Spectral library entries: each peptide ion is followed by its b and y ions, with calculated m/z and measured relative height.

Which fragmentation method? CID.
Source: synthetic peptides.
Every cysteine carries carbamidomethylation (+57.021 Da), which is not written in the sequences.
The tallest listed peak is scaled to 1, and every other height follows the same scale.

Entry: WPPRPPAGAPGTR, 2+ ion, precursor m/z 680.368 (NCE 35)
- 276.167[0.06] y2+
- 284.139[0.08] b2+
- 363.698[0.19] y8++
- 366.203[0.03] b6++
- 381.192[0.02] b3+
- 412.225[0.06] y9++
- 430.241[0.08] y4+
- 465.751[0.03] b9++
- 490.275[0.06] y10++
- 501.278[0.05] y5+
- 514.277[0.03] b10++
- 537.293[0.20] b4+
- 538.802[0.23] y11++
- 558.299[0.11] y6+
- 587.328[0.19] y12++
- 593.312[0.05] b12++
- 629.337[0.05] y7+
- 634.346[0.09] b5+
- 726.389[0.06] y8+
- 802.436[0.03] b7+
- 823.442[1.00] y9+
- 859.457[0.03] b8+
- 930.494[0.20] b9+
- 979.543[0.23] y10+
- 1027.547[0.02] b10+
- 1076.596[0.05] y11+
- 1084.569[0.08] b11+
- 1185.616[0.08] b12+

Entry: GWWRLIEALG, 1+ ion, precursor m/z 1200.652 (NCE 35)
- 430.187[0.02] b3+
- 586.288[0.16] b4+
- 699.373[0.06] b5+
- 771.472[0.05] y7+
- 812.457[0.09] b6+
- 941.499[1.00] b7+
- 957.552[0.07] y8+
- 1012.536[0.19] b8+
- 1125.620[0.35] b9+
- 1143.631[0.07] y9+

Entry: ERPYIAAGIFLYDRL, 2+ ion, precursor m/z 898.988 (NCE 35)
- 286.151[0.06] b2+
- 288.203[0.10] y2+
- 486.269[0.01] b9++
- 546.267[0.01] b4+
- 566.293[0.03] y4+
- 569.816[0.02] y10++
- 616.345[0.01] b11++
- 626.358[0.02] y11++
- 659.351[0.02] b5+
- 679.377[0.04] y5+
- 697.877[0.01] b12++
- 730.388[0.02] b6+
- 755.390[0.02] b13++
- 756.417[0.03] y13++
- 801.425[0.04] b7+
- 826.446[0.09] y6+
- 833.441[0.41] b14++
- 834.467[1.00] y14++
- 858.447[0.06] b8+
- 939.530[0.02] y7+
- 971.531[0.06] b9+
- 996.551[0.07] y8+
- 1067.588[0.07] y9+
- 1118.599[0.05] b10+
- 1138.625[0.12] y10+
- 1231.683[0.05] b11+
- 1251.710[0.04] y11+
- 1394.747[0.02] b12+
- 1509.774[0.23] b13+
- 1511.826[0.40] y13+

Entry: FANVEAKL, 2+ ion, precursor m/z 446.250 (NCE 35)
- 132.102[0.06] y1+
- 219.113[0.38] b2+
- 260.197[0.12] y2+
- 331.234[0.23] y3+
- 333.156[0.19] b3+
- 337.198[0.06] y6++
- 372.716[0.14] y7++
- 380.703[0.34] b7++
- 432.224[0.21] b4+
- 460.277[0.35] y4+
- 559.345[0.26] y5+
- 561.267[0.13] b5+
- 632.304[0.17] b6+
- 673.388[1.00] y6+
- 744.425[0.14] y7+
- 760.399[0.25] b7+